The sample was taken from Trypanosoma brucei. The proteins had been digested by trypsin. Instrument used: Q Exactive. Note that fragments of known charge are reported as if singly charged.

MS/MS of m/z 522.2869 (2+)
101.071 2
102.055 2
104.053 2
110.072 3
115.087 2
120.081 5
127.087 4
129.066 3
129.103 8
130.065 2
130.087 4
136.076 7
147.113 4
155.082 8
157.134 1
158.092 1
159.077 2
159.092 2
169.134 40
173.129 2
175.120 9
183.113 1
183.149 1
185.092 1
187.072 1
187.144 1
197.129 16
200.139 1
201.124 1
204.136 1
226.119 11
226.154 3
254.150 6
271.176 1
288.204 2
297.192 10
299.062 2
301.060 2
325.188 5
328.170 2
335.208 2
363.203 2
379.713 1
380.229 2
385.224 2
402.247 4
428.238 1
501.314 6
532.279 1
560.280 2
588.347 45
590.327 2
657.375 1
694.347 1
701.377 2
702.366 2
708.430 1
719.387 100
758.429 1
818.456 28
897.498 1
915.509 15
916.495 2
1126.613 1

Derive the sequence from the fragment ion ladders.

For precursor m/z 522.2869 and charge 2+: neutral mass 1042.559 Da.

With water plus a proton (19.018) as the starting point, the y ladder from the C-terminus reads:
y1 175.120: +156.102 = R
y2 288.204: +113.084 = L/I
y3 402.247: +114.043 = N
y4 501.314: +99.067 = V
y5 588.347: +87.033 = S
y6 719.387: +131.040 = M
y7 818.456: +99.069 = V
y8 915.509: +97.053 = P
MH+ exceeds the last y ion by 128.06, corresponding to possibly Q, or A + G (order not shown)

We read the b series from the N-terminus, starting from a proton (1.007):
b ion 129.066: +128.059 = possibly Q, or A + G (order not shown)
b ion 226.119: +97.053 = P
b ion 325.188: +99.069 = V

Putting the steps together: (128.059 Da)PVMSVNLR. This is not a full sequence. I and L are not distinguished.

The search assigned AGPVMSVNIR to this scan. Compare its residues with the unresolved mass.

The gap of 128.059 is AG, calculated 128.059.
The whole peptide comes to 1042.559 Da, against 1042.559 measured.

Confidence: 99%
Assignments:
175.120	y1
288.204	y2
402.247	y3
501.314	y4
588.347	y5
719.387	y6
818.456	y7
915.509	y8
129.066	b2
226.119	b3
325.188	b4
158.092	y1-NH3
271.176	y2-NH3
385.224	y3-NH3
701.377	y6-H2O
702.366	y6-NH3
897.498	y8-H2O
101.071	a2
297.192	a4
127.087	int. GP-CO
155.082	int. GP
169.134	int. PV-CO
197.129	int. PV
254.150	int. GPV
328.170	int. PVM
104.053	immonium M